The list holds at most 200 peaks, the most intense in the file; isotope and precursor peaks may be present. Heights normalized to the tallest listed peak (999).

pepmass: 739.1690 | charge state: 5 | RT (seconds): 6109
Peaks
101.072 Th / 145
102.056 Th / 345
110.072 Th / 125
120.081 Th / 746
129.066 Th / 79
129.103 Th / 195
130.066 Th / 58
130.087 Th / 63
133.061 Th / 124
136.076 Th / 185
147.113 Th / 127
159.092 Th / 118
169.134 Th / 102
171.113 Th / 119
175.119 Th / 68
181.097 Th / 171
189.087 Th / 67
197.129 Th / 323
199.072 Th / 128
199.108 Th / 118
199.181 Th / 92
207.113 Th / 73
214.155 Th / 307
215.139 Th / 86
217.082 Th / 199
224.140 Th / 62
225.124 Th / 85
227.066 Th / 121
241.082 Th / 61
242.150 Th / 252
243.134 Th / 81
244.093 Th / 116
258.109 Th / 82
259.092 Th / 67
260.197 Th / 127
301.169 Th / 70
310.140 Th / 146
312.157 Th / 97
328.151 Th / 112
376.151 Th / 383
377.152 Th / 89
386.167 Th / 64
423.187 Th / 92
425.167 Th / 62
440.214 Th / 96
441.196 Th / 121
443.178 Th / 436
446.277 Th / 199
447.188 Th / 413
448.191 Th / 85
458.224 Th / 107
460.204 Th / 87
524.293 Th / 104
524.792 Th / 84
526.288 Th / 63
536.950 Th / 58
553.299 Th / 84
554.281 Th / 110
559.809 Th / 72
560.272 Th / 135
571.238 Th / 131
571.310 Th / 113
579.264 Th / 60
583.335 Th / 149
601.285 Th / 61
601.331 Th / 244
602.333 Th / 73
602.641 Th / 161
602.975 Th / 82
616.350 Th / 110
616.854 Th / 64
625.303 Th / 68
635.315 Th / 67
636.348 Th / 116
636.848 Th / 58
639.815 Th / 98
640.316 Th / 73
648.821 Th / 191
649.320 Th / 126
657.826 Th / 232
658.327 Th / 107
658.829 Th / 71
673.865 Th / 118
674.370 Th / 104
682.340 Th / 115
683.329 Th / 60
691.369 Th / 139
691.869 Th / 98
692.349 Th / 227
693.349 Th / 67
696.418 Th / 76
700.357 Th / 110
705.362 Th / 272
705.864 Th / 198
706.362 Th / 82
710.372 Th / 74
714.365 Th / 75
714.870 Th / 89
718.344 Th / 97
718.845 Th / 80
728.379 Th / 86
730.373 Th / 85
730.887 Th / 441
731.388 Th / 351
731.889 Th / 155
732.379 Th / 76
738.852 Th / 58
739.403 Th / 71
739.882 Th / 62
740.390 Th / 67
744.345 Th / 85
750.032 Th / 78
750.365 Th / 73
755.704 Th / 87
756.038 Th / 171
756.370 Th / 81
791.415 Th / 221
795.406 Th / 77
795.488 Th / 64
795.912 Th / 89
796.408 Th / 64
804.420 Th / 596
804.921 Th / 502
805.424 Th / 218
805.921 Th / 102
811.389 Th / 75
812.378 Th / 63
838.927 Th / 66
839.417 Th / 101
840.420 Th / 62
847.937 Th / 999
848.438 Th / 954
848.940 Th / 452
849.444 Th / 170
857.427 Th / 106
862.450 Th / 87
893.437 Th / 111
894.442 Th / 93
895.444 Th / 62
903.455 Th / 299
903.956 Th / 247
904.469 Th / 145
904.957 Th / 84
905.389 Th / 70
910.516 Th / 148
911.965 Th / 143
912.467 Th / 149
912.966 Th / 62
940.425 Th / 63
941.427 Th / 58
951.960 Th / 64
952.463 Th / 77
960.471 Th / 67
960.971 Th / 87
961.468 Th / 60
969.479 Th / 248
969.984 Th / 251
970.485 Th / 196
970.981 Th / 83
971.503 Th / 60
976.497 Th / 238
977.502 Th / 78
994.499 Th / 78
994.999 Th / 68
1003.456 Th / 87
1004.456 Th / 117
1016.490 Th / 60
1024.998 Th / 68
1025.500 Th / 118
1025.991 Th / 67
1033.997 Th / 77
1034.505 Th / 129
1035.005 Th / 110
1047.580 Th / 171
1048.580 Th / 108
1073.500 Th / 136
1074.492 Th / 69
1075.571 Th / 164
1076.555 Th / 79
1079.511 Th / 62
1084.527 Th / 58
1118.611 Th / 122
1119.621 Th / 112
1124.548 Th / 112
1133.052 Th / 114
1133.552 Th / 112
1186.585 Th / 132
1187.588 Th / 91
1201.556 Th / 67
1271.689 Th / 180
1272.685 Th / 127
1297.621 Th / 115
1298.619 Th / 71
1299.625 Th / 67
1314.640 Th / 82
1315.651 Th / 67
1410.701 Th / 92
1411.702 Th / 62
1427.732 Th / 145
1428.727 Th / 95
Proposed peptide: QLSEIEEEDKLLPTEDQSFNDLAHDVIHWIK 99%
Mods: none; Elemental formula: C164H251N41O56; Monoisotopic mass: 3690.8053 Da; Error: +0.9 ppm; Order not shown by the fragments: Q1-L2, S3-E4, E7-K10
Ion assignments: 147.11: y1, 260.20: y2, 446.28: y3, 583.34: y4, 696.42: y5, 795.49: y6, 910.52: y7, 1047.58: y8, 524.29: y8^2, 1118.61: y9, 559.81: y9^2, 616.35: y10^2, 673.87: y11^2, 730.89: y12^2, 804.42: y13^2, 847.94: y14^2, 911.97: y15^2, 969.48: y16^2, 1034.00: y17^2, 1084.53: y18^2, 1133.05: y19^2, 755.70: y19^3, 242.15: b2, 458.22: b4, 571.31: b5, 700.36: b6, 1201.56: b10, 601.29: b10^2, 1314.64: b11, 657.83: b11^2, 1427.73: b12, 714.37: b12^2, 129.10: y1-H2O, 130.09: y1-NH3, 795.91: y13-NH3^2, 838.93: y14-H2O^2, 839.42: y14-NH3^2, 903.46: y15-NH3^2, 960.47: y16-H2O^2, 960.97: y16-NH3^2, 1025.00: y17-H2O^2, 1124.55: y19-NH3^2, 224.14: b2-H2O, 225.12: b2-NH3, 312.16: b3-NH3, 440.21: b4-H2O, 441.20: b4-NH3, 553.30: b5-H2O, 554.28: b5-NH3, 682.34: b6-H2O, 683.33: b6-NH3, 811.39: b7-H2O, 940.43: b8-H2O, 1297.62: b11-NH3, 648.82: b11-H2O^2, 1410.70: b12-NH3, 705.36: b12-H2O^2, 101.07: a1, 214.16: a2, 171.11: internal PT-CO, 181.10: internal PT-H2O, 189.09: internal SE-CO, 199.07: internal SE-H2O, 199.11: internal PT, 215.14: internal EI-CO, 217.08: internal SE, 241.08: internal EE-H2O, 243.13: internal EI, 244.09: internal DQ, 259.09: internal EE, 310.14: internal PTE-H2O, 328.15: internal PTE, 443.18: internal PTED, 571.24: internal PTEDQ, 102.06: E immonium, 110.07: H immonium, 120.08: F immonium, 159.09: W immonium, 524.79: y8^2 13C, 616.85: y10^2 13C, 649.32: b11-H2O^2 13C, 658.33: b11^2 13C, 658.83: b11^2 13C2, 674.37: y11^2 13C, 705.86: b12-H2O^2 13C, 706.36: b12-H2O^2 13C2, 714.87: b12^2 13C, 731.39: y12^2 13C, 731.89: y12^2 13C2, 756.04: y19^3 13C, 756.37: y19^3 13C2, 796.41: y13-NH3^2 13C, 804.92: y13^2 13C, 805.42: y13^2 13C2, 805.92: y13^2 13C3, 848.44: y14^2 13C, 848.94: y14^2 13C2, 849.44: y14^2 13C3, 903.96: y15-NH3^2 13C, 912.47: y15^2 13C, 912.97: y15^2 13C2, 941.43: b8-H2O 13C, 961.47: y16-NH3^2 13C, 969.98: y16^2 13C, 970.49: y16^2 13C2, 970.98: y16^2 13C3, 1025.50: y17-H2O^2 13C, 1034.51: y17^2 13C, 1035.01: y17^2 13C2, 1048.58: y8 13C, 1119.62: y9 13C, 1133.55: y19^2 13C, 1298.62: b11-NH3 13C, 1299.63: b11-NH3 13C2, 1315.65: b11 13C, 1411.70: b12-NH3 13C, 1428.73: b12 13C

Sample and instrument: Source organism: Homo sapiens. Digestion: trypsin. Tandem mass spectra were obtained by HCD.